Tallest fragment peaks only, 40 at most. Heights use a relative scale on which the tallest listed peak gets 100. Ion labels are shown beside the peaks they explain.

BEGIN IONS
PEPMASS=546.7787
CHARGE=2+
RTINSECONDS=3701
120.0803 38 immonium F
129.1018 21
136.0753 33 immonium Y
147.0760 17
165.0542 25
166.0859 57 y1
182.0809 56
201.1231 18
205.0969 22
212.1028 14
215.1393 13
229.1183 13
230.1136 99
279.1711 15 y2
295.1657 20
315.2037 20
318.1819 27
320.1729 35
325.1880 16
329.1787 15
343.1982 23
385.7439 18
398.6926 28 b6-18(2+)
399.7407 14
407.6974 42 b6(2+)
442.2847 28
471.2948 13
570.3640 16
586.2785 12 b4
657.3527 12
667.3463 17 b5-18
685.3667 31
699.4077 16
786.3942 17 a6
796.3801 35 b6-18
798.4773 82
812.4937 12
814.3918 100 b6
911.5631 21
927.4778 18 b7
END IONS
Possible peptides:
1. EHRYVELF | 90%
Error: +2.6 ppm
Intensity explained: 36%
Bonds covered: 3 of 7
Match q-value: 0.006
Source protein: Heterogeneous nuclear ribonucleoprotein H (HNRNPH1, P31943)
Residues whose order the peaks leave open: E1-Y4, V5-E6

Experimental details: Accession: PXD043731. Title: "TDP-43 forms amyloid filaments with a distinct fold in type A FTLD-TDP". The biological source of the sample is Homo sapiens. Digest: chymotrypsin. Fragmentation was carried out by HCD, with Orbitrap Eclipse as the instrument.